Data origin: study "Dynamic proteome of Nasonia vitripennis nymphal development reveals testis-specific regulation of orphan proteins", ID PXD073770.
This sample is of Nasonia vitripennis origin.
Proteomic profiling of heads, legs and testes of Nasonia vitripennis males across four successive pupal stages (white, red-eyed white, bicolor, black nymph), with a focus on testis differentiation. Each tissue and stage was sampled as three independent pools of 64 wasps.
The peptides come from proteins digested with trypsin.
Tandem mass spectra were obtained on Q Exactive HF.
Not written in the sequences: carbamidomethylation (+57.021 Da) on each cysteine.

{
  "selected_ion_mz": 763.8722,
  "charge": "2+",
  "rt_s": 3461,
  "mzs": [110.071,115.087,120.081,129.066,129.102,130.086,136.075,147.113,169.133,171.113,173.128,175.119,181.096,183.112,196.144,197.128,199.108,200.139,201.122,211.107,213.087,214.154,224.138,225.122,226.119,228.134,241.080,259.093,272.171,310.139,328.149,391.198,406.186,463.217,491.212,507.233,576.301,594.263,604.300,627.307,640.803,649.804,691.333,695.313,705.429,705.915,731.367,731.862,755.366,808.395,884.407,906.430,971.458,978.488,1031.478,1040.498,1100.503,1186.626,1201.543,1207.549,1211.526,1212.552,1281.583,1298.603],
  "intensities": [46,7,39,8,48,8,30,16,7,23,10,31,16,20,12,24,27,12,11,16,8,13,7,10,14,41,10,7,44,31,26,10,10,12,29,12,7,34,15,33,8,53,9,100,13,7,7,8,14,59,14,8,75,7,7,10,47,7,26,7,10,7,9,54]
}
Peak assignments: y1+ +R at 175.119 | y3+ +AC at 406.186 | y4+ +T at 507.233 | y5+ +S at 594.263 | y6+ +T at 695.313 | y7+ +I at 808.395 | y8+ +Y at 971.458 | y9+ +E at 1100.503 | y10+ +T at 1201.543 | y11+ +P at 1298.603 | y11++ at 649.804 | b2+ +LN at 228.134 | y11-NH3+ at 1281.583 | y11-H2O++ at 640.803 | b2-NH3+ at 211.107 | a2+ at 200.139 | internal PT-CO at 171.113 | internal PT-H2O at 181.096 | internal PT at 199.108 | internal PTE-H2O at 310.139 | internal PTE at 328.149 | internal PTEY at 491.212 | internal PTEYI at 604.300 | immonium Y at 136.075
Candidate sequences:
1. LNPTEYITSTACR isolated at M+1 (probable)
PTMs: only the fixed ones
Calculated mass: 1524.7242 Da
Explained intensity: 58%
Observed mass: 1525.730 Da (M+1 peak)